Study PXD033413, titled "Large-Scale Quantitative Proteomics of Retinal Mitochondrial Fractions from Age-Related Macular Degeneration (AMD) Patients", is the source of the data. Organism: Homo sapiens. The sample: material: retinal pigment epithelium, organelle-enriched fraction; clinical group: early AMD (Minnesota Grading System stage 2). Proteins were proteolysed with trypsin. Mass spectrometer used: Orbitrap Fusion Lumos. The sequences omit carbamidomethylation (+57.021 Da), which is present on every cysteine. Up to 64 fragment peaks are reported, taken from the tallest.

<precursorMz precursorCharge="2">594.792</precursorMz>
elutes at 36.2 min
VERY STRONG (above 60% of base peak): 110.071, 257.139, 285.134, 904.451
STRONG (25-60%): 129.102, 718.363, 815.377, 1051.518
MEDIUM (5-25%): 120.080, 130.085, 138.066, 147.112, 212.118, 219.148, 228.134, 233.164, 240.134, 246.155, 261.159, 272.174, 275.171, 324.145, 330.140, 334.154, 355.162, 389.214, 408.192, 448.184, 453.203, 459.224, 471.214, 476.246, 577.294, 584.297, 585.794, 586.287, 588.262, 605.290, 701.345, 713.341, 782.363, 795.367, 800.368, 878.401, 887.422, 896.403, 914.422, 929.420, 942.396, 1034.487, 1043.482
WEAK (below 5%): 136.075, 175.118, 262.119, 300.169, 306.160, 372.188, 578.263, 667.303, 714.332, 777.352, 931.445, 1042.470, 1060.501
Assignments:
| m/z | ion |
|---|---|
| 147.112 | y1 |
| 275.171 | y2 |
| 389.214 | y3 |
| 476.246 | y4 |
| 605.290 | y5 |
| 904.451 | y7 |
| 1051.518 | y8 |
| 285.134 | b2 |
| 471.214 | b3 |
| 584.297 | b4 |
| 713.341 | b5 |
| 800.368 | b6 |
| 914.422 | b7 |
| 1042.470 | b8 |
| 129.102 | y1-H2O |
| 130.085 | y1-NH3 |
| 372.188 | y3-NH3 |
| 459.224 | y4-NH3 |
| 588.262 | y5-NH3 |
| 701.345 | y6-NH3 |
| 887.422 | y7-NH3 |
| 1034.487 | y8-NH3 |
| 453.203 | b3-H2O |
| 782.363 | b6-H2O |
| 896.403 | b7-H2O |
| 257.139 | a2 |
| 272.174 | int WI-CO |
| 300.169 | int WI |
| 306.160 | int FW-CO |
| 330.140 | int SNQ |
| 334.154 | int FW |
| 110.071 | imm(H) |
| 120.080 | imm(F) |
| 1043.482 | b8 M+1 |
Interpretation: HFWIESNQK (confidence 99%)
Monoisotopic mass: 1187.5724 Da
Explained intensity: 71%
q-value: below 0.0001
Protein match: Cytochrome P450 4V2 (CYP4V2, Q6ZWL3)
Position in protein: 487-495
Organism: Homo sapiens
Order not shown by the fragments: none